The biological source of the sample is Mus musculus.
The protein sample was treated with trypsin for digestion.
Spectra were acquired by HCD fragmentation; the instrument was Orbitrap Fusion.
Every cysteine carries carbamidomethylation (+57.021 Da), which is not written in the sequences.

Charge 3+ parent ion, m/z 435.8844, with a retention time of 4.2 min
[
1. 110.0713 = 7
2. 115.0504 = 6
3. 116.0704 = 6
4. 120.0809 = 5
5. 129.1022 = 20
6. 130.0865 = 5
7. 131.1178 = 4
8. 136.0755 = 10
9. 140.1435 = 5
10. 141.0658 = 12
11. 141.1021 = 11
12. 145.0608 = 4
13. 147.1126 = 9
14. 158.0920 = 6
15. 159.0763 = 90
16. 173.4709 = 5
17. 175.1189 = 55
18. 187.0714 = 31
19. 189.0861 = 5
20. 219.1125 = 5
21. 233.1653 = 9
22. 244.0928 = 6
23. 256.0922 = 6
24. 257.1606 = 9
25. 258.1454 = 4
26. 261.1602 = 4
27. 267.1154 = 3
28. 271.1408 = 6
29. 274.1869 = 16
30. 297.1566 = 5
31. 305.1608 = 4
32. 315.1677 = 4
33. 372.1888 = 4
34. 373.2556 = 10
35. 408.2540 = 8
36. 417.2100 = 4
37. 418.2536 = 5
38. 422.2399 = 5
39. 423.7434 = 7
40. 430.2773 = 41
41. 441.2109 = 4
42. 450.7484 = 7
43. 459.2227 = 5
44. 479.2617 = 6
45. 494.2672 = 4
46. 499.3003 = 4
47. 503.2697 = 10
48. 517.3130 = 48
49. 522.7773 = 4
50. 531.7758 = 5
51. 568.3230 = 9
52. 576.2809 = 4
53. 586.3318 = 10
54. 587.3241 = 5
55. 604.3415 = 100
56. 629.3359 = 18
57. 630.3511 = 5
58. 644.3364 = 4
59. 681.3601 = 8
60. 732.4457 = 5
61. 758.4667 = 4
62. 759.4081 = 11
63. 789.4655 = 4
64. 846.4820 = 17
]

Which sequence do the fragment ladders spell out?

Precursor record: m/z 435.8844 | charge 3+ | neutral mass 1304.631 Da.

y series | from C-terminus | start H2O + H+ (19.018):
y1 175.1189: +156.1011 = R
y2 274.1869: +99.0680 = V
y3 373.2556: +99.0687 = V
y4 430.2773: +57.0217 = G
y5 517.3130: +87.0357 = S
y6 604.3415: +87.0285 = S
y 846.4820: +242.1405 = a mass that would fit E + L/I, or K + N
Gap between the last y ion and the whole peptide (MH+): 459.16 = a gap of unknown composition

b ladder (N-terminus first), start = proton (1.007):
b 187.0714: +186.0641 = a mass that would fit W, or A + D, or E + G
b 244.0928: +57.0214 = G

The complement of y 846.4820 lies 216.07 from b 244.0928: a mass that would fit D + T, or E + S

Together the steps give [186.0641 Da]G[216.07 Da][242.1405 Da]SSGVVR, with each open stretch written as its mass.

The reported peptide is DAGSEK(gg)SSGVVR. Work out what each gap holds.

Gap 186.0641 -> DA (186.064)
Gap 216.07 -> SE (216.075)
Gap 242.1405 -> K(gg) (242.138)
Peptide mass: 1304.632 Da (calculated).

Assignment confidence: 99%
Assignments: y1 = 175.1189, y2 = 274.1869, y3 = 373.2556, y4 = 430.2773, y5 = 517.3130, y6 = 604.3415, y7 = 846.4820, y7^2+ = 423.7434, y9^2+ = 531.7758, b2 = 187.0714, b3 = 244.0928, y1-NH3 = 158.0920, y2-NH3 = 257.1606, y5-H2O = 499.3003, y6-H2O = 586.3318, y8-H2O^2+ = 479.2617, y9-H2O^2+ = 522.7773, a2 = 159.0763, GS internal = 145.0608, EK(gg) internal = 372.1888, K(gg)SS internal = 417.2100, SEK(gg)-H2O internal = 441.2109, SEK(gg) internal = 459.2227